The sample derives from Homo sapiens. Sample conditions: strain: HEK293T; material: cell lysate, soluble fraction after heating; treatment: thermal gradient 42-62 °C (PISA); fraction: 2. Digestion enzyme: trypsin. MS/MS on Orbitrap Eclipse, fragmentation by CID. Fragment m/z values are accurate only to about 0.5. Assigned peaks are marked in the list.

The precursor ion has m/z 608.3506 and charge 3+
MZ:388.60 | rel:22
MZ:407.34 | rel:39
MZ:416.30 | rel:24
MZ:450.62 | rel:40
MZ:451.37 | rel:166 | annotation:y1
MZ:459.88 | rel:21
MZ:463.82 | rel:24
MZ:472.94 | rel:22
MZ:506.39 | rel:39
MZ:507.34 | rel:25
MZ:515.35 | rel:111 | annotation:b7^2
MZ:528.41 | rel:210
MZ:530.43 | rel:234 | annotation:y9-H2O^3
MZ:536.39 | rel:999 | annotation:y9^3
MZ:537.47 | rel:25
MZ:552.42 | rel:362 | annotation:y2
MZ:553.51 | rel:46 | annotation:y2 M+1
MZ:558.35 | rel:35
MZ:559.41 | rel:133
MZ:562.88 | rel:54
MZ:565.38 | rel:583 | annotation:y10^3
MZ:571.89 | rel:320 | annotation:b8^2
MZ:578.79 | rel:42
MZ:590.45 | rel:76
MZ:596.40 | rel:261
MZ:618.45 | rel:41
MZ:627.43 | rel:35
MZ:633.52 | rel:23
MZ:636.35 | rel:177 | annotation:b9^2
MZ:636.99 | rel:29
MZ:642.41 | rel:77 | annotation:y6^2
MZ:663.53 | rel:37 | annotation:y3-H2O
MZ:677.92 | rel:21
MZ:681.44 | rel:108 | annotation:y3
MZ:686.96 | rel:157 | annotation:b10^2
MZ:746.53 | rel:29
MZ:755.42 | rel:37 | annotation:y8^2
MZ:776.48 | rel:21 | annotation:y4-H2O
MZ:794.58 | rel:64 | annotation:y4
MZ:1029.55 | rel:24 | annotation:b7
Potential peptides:
1. [Acetyl]-SSPPEGK[TMTpro]LETK[TMTpro] (very high, 99%)
Mods: acetylation on the N-terminus, a TMTpro tag on K7 and a TMTpro tag on K11
Elemental formula: C68[13C]14H137N15[15N]4O26
Error: -1.8 ppm
Intensity explained: 73%
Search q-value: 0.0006
From protein: Death-associated protein 1 (DAP, P51397)
Protein's organism: Homo sapiens
Residues the ladder does not order: P4-E5, G6-K7